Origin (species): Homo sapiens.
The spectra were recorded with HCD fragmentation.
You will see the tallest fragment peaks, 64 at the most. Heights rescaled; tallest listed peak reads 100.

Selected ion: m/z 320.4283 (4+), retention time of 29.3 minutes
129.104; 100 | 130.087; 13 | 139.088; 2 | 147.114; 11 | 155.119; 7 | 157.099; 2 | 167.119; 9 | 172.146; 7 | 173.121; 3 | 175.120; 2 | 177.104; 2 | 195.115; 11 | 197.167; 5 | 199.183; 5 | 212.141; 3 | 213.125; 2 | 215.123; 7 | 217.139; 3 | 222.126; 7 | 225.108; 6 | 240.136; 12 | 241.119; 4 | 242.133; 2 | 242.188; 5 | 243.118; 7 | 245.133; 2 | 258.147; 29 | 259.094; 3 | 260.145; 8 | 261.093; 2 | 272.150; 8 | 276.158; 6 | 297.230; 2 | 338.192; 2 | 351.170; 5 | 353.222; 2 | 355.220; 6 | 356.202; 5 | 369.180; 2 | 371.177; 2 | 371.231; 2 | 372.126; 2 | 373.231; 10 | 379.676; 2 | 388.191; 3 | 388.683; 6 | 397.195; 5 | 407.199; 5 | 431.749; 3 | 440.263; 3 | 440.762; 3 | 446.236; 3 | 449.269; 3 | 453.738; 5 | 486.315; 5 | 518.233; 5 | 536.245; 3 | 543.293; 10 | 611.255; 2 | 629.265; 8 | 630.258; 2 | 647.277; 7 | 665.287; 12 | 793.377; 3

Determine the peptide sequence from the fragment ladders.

Precursor record: m/z 320.4283 | charge 4+ | neutral mass 1277.684 Da.

Beginning at water plus a proton (19.018), read the y ions from the C-terminus:
y1 147.114: +128.096 = K
y2 276.158: +129.044 = E
y3 407.199: +131.041 = M
y4 536.245: +129.046 = E
y5 665.287: +129.042 = E
y6 793.377: +128.090 = K
Last y ion to MH+: 485.31 = an unread stretch

Here is the b series, read from the N-terminus and starting from a proton (1.007):
b2 260.145: +259.138 = a gap that fits K + M (order open)
b3 373.231: +113.086 = L/I
b4 486.315: +113.084 = L/I

Reading, N- to C-terminus: (259.138 Da)LLKEEMEK (unresolved stretches are given as masses). Each L may be isoleucine.

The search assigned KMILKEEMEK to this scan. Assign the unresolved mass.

- KM: calculated 259.135, observed 259.138
Whole peptide: calculated 1277.672 Da, measured 1277.684.

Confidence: 99%
What each peak is: 147.114 -> y1 | 276.158 -> y2 | 407.199 -> y3 | 536.245 -> y4 | 665.287 -> y5 | 793.377 -> y6 | 397.195 -> y6(2+) | 453.738 -> y7(2+) | 260.145 -> b2 | 373.231 -> b3 | 486.315 -> b4 | 129.104 -> y1-H2O | 130.087 -> y1-NH3 | 258.147 -> y2-H2O | 518.233 -> y4-H2O | 647.277 -> y5-H2O | 388.191 -> y6-H2O(2+) | 388.683 -> y6-NH3(2+) | 242.133 -> b2-H2O | 243.118 -> b2-NH3 | 355.220 -> b3-H2O | 356.202 -> b3-NH3 | 353.222 -> int. LKE-H2O | 371.231 -> int. LKE